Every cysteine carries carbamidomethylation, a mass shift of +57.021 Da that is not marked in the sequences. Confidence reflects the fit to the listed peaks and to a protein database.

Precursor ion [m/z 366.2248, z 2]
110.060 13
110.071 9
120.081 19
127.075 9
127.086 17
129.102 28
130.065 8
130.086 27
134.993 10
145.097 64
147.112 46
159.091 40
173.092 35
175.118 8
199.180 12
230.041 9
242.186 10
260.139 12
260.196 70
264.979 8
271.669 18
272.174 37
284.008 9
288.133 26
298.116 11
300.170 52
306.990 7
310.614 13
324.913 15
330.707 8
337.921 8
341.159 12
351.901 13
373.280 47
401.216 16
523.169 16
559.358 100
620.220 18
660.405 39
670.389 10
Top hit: ATWLIK 0.99
Modified residues: none; Theoretical neutral mass: 730.4378 Da; Mass error: -3.7 ppm; Share of listed intensity explained: 74%; Protein match: Mediator of RNA polymerase II transcription subunit 12-like protein (MED12L, Q86YW9); Position in protein: 156-161; Species: Homo sapiens; Precursor neutral mass: 730.435 Da; Residues whose order the peaks leave open: none
Explained peaks: 147.112 = y1, 260.196 = y2, 373.280 = y3, 559.358 = y4, 660.405 = y5, 330.707 = y5(2+), 173.092 = b2, 129.102 = y1-H2O, 130.086 = y1-NH3, 242.186 = y2-H2O, 271.669 = y4-NH3(2+), 341.159 = b3-H2O, 145.097 = a2, 260.139 = int TW-CO, 272.174 = int WL-CO, 288.133 = int TW, 300.170 = int WL, 401.216 = int TWL, 159.091 = immonium W

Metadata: Taxonomy: Homo sapiens. The peptides come from proteins digested with trypsin. Note that fragmentation was by HCD.